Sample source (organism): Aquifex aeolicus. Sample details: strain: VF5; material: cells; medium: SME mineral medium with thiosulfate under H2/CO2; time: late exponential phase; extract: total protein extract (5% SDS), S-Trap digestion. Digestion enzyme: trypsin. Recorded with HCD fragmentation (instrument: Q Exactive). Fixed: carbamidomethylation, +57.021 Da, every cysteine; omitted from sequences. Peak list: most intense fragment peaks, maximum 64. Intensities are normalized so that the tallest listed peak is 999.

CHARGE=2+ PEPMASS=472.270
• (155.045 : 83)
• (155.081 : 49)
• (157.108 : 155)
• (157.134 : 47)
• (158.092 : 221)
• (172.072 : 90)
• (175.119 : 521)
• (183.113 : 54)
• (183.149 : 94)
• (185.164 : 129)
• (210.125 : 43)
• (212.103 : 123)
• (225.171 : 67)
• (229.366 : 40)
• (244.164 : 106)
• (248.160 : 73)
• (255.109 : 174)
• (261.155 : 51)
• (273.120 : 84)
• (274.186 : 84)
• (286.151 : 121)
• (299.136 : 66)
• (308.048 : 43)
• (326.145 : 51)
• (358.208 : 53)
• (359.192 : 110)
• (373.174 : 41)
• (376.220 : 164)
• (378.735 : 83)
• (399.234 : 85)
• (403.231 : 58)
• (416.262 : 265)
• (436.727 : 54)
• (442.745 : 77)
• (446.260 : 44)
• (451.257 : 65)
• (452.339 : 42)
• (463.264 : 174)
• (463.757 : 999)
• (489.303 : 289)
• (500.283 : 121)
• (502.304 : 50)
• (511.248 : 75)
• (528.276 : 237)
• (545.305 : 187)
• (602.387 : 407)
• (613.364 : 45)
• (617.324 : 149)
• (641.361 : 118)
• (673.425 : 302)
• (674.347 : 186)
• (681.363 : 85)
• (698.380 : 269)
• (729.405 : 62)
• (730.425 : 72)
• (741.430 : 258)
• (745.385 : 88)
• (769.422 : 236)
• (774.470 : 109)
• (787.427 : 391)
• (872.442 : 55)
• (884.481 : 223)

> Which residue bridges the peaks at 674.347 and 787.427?
Between the peaks lies a gap of 113.080, matching leucine or isoleucine (L/I), for which the residue mass is 113.084.

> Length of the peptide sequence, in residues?
Length: 8 residues.

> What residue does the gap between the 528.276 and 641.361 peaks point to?
gap=113.085; residue=leucine or isoleucine (L/I); residue mass=113.084

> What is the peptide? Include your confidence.
RLEELGAR (0.99)

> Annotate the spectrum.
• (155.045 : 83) none
• (155.081 : 49) none
• (157.108 : 155) y1-H2O
• (157.134 : 47) none
• (158.092 : 221) y1-NH3
• (172.072 : 90) none
• (175.119 : 521) y1
• (183.113 : 54) none
• (183.149 : 94) none
• (185.164 : 129) none
• (210.125 : 43) none
• (212.103 : 123) none
• (225.171 : 67) none
• (229.366 : 40) none
• (244.164 : 106) none
• (248.160 : 73) none
• (255.109 : 174) none
• (261.155 : 51) none
• (273.120 : 84) none
• (274.186 : 84) none
• (286.151 : 121) y3-NH3
• (299.136 : 66) none
• (308.048 : 43) none
• (326.145 : 51) none
• (358.208 : 53) none
• (359.192 : 110) none
• (373.174 : 41) none
• (376.220 : 164) none
• (378.735 : 83) none
• (399.234 : 85) b3
• (403.231 : 58) none
• (416.262 : 265) y4
• (436.727 : 54) none
• (442.745 : 77) none
• (446.260 : 44) none
• (451.257 : 65) none
• (452.339 : 42) none
• (463.264 : 174) prec-H2O++
• (463.757 : 999) prec-NH3++
• (489.303 : 289) none
• (500.283 : 121) a4
• (502.304 : 50) none
• (511.248 : 75) b4-NH3
• (528.276 : 237) b4
• (545.305 : 187) y5
• (602.387 : 407) none
• (613.364 : 45) a5
• (617.324 : 149) none
• (641.361 : 118) b5
• (673.425 : 302) none
• (674.347 : 186) y6
• (681.363 : 85) b6-NH3
• (698.380 : 269) b6
• (729.405 : 62) none
• (730.425 : 72) none
• (741.430 : 258) a7
• (745.385 : 88) none
• (769.422 : 236) b7
• (774.470 : 109) none
• (787.427 : 391) y7
• (872.442 : 55) none
• (884.481 : 223) none

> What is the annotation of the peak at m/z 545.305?
The ion at m/z 545.305 is y5, corresponding to the last 5 residues (ELGAR), charge 1+.

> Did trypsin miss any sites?
Uncut after R1; total 1.

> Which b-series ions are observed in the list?
b3, b4, b5, b6 and b7.

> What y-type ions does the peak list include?
y1, y4, y5, y6 and y7.